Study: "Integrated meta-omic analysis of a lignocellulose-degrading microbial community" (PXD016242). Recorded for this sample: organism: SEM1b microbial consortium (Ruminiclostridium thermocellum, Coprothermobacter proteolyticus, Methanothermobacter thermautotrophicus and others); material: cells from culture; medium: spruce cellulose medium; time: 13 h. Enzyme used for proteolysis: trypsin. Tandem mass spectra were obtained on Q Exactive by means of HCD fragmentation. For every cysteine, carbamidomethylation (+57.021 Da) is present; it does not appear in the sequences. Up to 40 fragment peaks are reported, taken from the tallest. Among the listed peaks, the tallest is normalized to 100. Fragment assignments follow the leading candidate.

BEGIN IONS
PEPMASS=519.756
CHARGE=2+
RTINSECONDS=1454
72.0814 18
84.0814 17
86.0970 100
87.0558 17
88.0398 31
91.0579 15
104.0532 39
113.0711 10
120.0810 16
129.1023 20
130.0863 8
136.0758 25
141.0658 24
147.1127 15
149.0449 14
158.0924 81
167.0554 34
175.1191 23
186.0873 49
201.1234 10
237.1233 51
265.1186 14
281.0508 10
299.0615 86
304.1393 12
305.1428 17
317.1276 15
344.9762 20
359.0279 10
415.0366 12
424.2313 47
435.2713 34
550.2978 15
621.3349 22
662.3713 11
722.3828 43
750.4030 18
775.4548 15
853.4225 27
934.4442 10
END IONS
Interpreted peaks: 86.10 imm. L/I, 87.06 a1+, 88.04 imm. D, 104.05 imm. M, 120.08 imm. F, 158.09 a2+, 175.12 y1+, 186.09 b2+, 317.13 b3+, 435.27 y3+, 550.30 y4+, 621.33 y5+, 722.38 y6+, 853.42 y7+
Suggested sequence: NAMTADFLR - high
PTMs: none; Chemical formula: C44H71N13O14S; Bond coverage: 6 of 8; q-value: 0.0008; Protein match: Rubrerythrin (Cthe_1771, A3DGB3); Protein positions: 5-13; Measured neutral mass: 1037.497 Da; Stretches of unproven order: N1-A2, F7-L8